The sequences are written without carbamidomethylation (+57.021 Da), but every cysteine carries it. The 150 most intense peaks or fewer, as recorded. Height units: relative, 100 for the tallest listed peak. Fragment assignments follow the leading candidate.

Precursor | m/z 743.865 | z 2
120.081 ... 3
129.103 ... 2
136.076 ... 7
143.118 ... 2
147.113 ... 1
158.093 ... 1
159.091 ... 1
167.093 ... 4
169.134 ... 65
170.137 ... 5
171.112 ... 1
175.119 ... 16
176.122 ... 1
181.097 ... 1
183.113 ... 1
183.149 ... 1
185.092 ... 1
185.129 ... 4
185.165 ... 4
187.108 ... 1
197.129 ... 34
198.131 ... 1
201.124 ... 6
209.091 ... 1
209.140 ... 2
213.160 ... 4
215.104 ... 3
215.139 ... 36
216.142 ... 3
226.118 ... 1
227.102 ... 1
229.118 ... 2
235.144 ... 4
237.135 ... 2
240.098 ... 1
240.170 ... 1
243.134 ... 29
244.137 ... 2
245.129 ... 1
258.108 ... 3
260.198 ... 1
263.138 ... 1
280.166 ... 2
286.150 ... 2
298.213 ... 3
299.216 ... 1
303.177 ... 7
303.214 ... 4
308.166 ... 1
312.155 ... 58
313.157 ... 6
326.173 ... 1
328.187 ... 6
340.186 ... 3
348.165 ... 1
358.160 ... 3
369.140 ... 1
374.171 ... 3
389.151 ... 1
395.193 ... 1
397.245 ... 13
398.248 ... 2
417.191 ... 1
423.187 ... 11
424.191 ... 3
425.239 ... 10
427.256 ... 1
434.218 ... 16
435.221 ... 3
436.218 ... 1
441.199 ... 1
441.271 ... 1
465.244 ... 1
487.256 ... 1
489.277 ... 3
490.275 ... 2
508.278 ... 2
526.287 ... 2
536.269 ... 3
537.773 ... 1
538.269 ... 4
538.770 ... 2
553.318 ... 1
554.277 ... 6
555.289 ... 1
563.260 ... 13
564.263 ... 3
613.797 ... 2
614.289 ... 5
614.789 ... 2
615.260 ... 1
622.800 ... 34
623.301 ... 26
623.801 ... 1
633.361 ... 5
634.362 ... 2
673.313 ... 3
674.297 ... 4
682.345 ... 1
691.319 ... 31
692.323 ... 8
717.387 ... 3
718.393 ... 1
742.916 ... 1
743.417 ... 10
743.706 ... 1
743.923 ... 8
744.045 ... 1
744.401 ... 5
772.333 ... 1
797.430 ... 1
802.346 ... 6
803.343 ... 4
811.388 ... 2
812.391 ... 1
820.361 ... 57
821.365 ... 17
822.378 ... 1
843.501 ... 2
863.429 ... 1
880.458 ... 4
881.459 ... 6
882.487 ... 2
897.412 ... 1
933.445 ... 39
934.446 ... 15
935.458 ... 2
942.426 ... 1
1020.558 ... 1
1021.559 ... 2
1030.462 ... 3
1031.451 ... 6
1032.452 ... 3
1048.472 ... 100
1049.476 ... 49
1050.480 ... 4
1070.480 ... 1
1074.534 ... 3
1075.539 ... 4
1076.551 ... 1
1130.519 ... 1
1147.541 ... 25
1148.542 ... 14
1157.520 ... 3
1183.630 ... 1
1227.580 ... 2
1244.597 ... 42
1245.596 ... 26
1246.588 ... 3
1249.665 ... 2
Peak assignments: 158.09 is y1-NH3, 169.13 is internal-PV-CO, 170.14 is internal-PV-CO isotope, 175.12 is y1, 176.12 is y1 isotope, 187.11 is internal-VD-CO, 197.13 is internal-PV, 198.13 is internal-PV isotope, 201.12 is internal-DI-CO, 209.09 is internal-EP-H2O, 215.10 is internal-VD, 215.14 is a2, 216.14 is a2 isotope, 227.10 is internal-EP, 229.12 is internal-DI, 240.10 is internal-EQ-H2O, 243.13 is b2, 244.14 is b2 isotope, 258.11 is internal-EQ, 286.15 is y2-NH3, 303.18 is y2, 312.16 is internal-PVD, 313.16 is internal-PVD isotope, 326.17 is internal-EPV, 328.19 is internal-VDI, 340.19 is b3, 358.16 is internal-DIE, 389.15 is internal-QEM, 417.19 is y3-NH3, 425.24 is internal-PVDI, 434.22 is y3, 435.22 is y3 isotope, 436.22 is y3 2nd isotope, 441.20 is internal-EPVD, 526.29 is a5, 536.27 is b5-H2O, 554.28 is b5, 555.29 is b5 isotope, 563.26 is y4, 564.26 is y4 isotope, 613.80 is y10-H2O++, 614.29 is y10-NH3++, 614.79 is y10-NH3++ isotope, 622.80 is y10++, 623.30 is y10++ isotope, 623.80 is y10++ 2nd isotope, 673.31 is y5-H2O, 674.30 is y5-NH3, 682.35 is internal-PVDIEQ, 691.32 is y5, 692.32 is y5 isotope, 802.35 is y6-H2O, 803.34 is y6-H2O isotope, 820.36 is y6, 821.37 is y6 isotope, 822.38 is y6 2nd isotope, 933.45 is y7, 934.45 is y7 isotope, 935.46 is y7 2nd isotope, 1030.46 is y8-H2O, 1031.45 is y8-NH3, 1032.45 is y8-NH3 isotope, 1048.47 is y8, 1049.48 is y8 isotope, 1050.48 is y8 2nd isotope, 1130.52 is y9-NH3, 1147.54 is y9, 1148.54 is y9 isotope, 1244.60 is y10, 1245.60 is y10 isotope, 1246.59 is y10 2nd isotope
Top hit: IEPVDIEQEMQR
Probability correct: 0.99
Also possible: none in contention
Mods: none; Chemical formula: C62H103N17O23S; Calculated mass: 1485.7133 Da; Explained intensity: 82%; Precursor neutral mass: 1485.715 Da

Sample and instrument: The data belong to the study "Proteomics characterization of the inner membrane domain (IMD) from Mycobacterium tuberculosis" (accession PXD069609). The sample was prepared from Mycobacterium tuberculosis TBR27. Sample conditions: material: inner membrane domain fraction; medium: Middlebrook 7H9 with OADC. Proteolysis: trypsin. The peptides were measured on Q Exactive.